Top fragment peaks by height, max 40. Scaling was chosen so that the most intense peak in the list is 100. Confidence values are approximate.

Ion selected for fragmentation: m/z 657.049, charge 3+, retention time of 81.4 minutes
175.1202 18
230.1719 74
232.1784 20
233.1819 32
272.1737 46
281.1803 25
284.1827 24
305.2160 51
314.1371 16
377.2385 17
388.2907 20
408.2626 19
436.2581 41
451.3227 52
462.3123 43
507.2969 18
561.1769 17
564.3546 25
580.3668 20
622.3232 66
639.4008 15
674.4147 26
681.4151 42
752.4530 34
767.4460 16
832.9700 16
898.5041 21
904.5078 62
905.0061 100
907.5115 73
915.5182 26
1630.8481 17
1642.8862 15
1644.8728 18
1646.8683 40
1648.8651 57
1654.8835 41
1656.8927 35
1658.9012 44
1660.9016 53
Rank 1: [TMTpro]-MADK[TMTpro]YATEK[TMTpro] (99%)
Formula: C69[13C]21H148N14[15N]6O25S
Calculated mass: 1968.1172 Da
Intensity explained: 30%
Backbone bonds with an ion: 8 of 8
Species: Mus musculus
Neutral mass: 1968.125 Da
Fragment matches: 305.2160 [cleaved tag], 408.2626 [a1], 436.2581 [b1], 451.3227 [y1], 507.2969 [b2], 580.3668 [y2], 622.3232 [b3], 674.4147 [y6++], 681.4151 [y3], 752.4530 [y4], 767.4460 [y8++], 915.5182 [y5]

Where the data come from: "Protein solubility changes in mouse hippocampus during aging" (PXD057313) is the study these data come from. Organism of origin: Mus musculus. Sample details: run type: fraction series; material: hippocampus; fraction: 9. enzyme=trypsin. Instrument = Orbitrap Exploris 480; fragmentation = HCD.